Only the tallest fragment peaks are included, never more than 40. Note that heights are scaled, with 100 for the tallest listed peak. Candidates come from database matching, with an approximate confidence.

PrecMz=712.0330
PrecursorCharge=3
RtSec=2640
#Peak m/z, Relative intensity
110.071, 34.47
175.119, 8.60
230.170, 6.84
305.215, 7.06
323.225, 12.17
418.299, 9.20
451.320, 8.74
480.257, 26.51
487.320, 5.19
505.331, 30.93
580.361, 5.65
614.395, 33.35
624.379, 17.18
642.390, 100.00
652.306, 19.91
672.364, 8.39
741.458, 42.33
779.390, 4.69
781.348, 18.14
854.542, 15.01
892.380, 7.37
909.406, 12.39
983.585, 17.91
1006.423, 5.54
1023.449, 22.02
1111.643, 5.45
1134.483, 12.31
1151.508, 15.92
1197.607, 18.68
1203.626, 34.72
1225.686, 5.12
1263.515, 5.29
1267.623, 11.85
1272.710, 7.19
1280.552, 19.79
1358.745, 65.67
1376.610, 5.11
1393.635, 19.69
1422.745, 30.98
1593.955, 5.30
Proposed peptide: (+304.21)-ISHVLEQNQEGDAAYR
Match probability: 99%
Modifications: a TMTpro tag on the N-terminus
Elemental formula: C85[13C]7H145N25[15N]2O31
Calculated monoisotopic mass: 2133.0775 Da
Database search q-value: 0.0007
Source protein: Methylglutaconyl-CoA hydratase, mitochondrial (Auh, F1LU71)
Location: 230-245
Cleavage: one end was not made by the enzyme
Order taken from the database: G11-D12, A13-Y15
Peak identities:
b3: 642.390
b4: 741.458
Imm-H: 110.071
a3: 614.395
b2: 505.331
y4: 480.257
y9: 1023.449
y6: 652.306
y11: 1280.552
y12: 1393.635
y7: 781.348
b6: 983.585
b3-H2O: 624.379
y10: 1151.508
b5: 854.542
y8: 909.406
y10-NH3: 1134.483
b1: 418.299
y1: 175.119
y8-NH3: 892.380
intact tag: 305.215
y9-NH3: 1006.423
b7: 1111.643
y11-NH3: 1263.515
b2-H2O: 487.320
b8: 1225.686
y12-NH3: 1376.610

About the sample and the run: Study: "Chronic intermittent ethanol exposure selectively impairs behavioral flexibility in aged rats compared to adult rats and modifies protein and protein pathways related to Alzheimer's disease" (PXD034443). Taxon: Rattus norvegicus. Sample details: material: hippocampus; time: young adult (8 weeks old at start); tmt mix: ethanol gavage and water gavage rats; fraction: 20. Proteins were digested with trypsin. Instrument: Q Exactive HF.